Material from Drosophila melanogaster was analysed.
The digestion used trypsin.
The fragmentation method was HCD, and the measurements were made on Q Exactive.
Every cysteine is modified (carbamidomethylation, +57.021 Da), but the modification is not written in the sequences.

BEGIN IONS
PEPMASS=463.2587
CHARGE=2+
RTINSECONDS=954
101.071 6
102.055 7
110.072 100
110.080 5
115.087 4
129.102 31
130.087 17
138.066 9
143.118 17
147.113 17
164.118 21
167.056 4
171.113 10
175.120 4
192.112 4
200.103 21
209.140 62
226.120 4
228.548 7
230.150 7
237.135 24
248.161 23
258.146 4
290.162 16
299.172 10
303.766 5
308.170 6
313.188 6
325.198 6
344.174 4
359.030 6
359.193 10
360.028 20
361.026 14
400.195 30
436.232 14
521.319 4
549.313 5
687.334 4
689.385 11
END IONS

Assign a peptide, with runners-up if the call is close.
HVAQLETK
Probability correct: 0.99

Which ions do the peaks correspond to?
101.07 (imm(Q)), 102.06 (imm(E)), 110.07 (imm(H)), 129.10 (y1-H2O), 130.09 (y1-NH3), 143.12 (internal VA-CO), 147.11 (y1), 171.11 (internal VA), 200.10 (internal AQ), 209.14 (a2), 230.15 (y2-H2O), 237.14 (b2), 248.16 (y2), 290.16 (b3-H2O), 299.17 (internal VAQ), 308.17 (b3), 313.19 (internal AQL), 359.19 (y3-H2O), 436.23 (b4), 521.32 (a5), 549.31 (b5), 689.39 (y6)

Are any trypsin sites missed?
Zero missed sites.

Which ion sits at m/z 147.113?
The peak at m/z 147.113 is assigned to y1, which represents the last residue (K), charge 1+.

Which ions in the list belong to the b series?
b2, b3, b4 and b5.

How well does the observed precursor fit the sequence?
m/z calculated: 463.2587. Resulting error: 0.0 ppm.